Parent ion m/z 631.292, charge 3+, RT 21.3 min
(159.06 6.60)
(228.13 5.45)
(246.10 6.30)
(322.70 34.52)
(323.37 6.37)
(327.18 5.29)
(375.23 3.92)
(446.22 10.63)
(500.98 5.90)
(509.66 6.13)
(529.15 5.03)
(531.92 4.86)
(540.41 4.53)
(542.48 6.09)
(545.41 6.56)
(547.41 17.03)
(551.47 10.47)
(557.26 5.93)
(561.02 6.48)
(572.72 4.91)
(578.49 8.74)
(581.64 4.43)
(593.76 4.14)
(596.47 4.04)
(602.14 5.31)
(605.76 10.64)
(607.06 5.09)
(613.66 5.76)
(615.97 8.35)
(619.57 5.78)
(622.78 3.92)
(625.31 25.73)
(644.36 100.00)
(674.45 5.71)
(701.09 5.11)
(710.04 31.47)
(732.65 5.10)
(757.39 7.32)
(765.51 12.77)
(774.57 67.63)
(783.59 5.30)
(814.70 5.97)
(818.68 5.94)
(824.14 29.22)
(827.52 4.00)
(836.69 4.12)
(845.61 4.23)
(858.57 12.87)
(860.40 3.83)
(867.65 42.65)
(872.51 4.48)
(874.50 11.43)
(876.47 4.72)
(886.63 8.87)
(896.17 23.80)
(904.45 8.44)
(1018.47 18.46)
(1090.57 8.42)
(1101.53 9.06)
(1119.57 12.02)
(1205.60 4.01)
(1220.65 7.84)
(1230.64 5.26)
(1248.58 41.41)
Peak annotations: [(375.23, "y3"), (446.22, "y4"), (547.41, "y5"), (644.36, "y6"), (322.70, "y6²⁺"), (874.50, "y8"), (1090.57, "y10"), (1205.60, "y11"), (710.04, "y13²⁺"), (774.57, "y14²⁺"), (824.14, "y15²⁺"), (867.65, "y16²⁺"), (896.17, "y17²⁺"), (159.06, "b2"), (246.10, "b3"), (1018.47, "b10"), (1119.57, "b11"), (1248.58, "b12"), (765.51, "y14-H2O²⁺"), (858.57, "y16-H2O²⁺"), (228.13, "b3-H2O"), (327.18, "b4-H2O"), (1101.53, "b11-H2O"), (551.47, "b11-H2O²⁺"), (1230.64, "b12-H2O"), (615.97, "b12-H2O²⁺")]
Rank 1: TGSVEGRDTDTEPTAAER
Conf.: firm
Modifications: none
Formula: C74H122N24O34
Intensity explained: 69%
Neutral mass: 1890.854 Da
Order not shown by the fragments: G6-R7, T9-D10, A16-R18

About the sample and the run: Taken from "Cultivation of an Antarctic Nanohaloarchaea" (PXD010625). The study cultivates the Antarctic nanohaloarchaeon Candidatus Nanohaloarchaeum antarcticus and shows it depends on the haloarchaeal host Halorubrum lacusprofundi. Proteomics of an enrichment co-culture rich in the nanohaloarchaeon assessed its metabolic pathways and the very large SPEARE protein. Protein from one culture was separated by gel electrophoresis into molecular-weight slices, and each slice was analysed. Conditions of this sample: run type: fraction series; organism: Candidatus Nanohaloarchaeum antarcticus with Halorubrum lacusprofundi (enrichment co-culture); material: cells (whole cell protein extract); extract: SDS-PAGE gel slice, in-gel trypsin digest; fraction: gel slice 52-95 kDa. Peptides were produced with trypsin as the protease. MS instrument: Orbitrap Fusion Lumos. Fragment m/z values are accurate only to about 0.5.